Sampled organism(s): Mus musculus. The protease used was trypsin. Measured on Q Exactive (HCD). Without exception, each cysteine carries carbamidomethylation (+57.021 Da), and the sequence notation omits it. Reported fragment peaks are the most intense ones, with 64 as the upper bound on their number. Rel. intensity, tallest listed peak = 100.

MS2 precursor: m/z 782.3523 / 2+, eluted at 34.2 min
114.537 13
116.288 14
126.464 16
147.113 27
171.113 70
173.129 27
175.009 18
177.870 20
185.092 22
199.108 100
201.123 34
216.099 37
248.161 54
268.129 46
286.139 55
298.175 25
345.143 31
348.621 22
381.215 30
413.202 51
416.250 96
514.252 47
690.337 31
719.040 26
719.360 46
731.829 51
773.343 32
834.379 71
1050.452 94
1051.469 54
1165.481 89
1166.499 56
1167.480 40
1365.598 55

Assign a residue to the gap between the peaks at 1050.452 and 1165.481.
Difference 115.029, in line with aspartate (D) (residue mass 115.027).

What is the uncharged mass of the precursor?
By the relation M = (m/z − 1.00728) × 2, M is 1562.690 Da.

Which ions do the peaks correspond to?
y1: 147.113
y2: 248.161
y4: 416.250
y8: 834.379
y10: 1050.452
y11: 1165.481
y13: 1365.598
y14^2: 731.829
b2: 199.108
b3: 286.139
b5: 514.252
b3-H2O: 268.129
b4-H2O: 381.215
a2: 171.113
parent-H2O^2: 773.343
SL-CO internal: 173.129
PS internal: 185.092
SL internal: 201.123
PSL internal: 298.175
PSLD internal: 413.202

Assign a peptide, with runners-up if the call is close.
  TPSLDSEGSNCPATK | very strong, 99%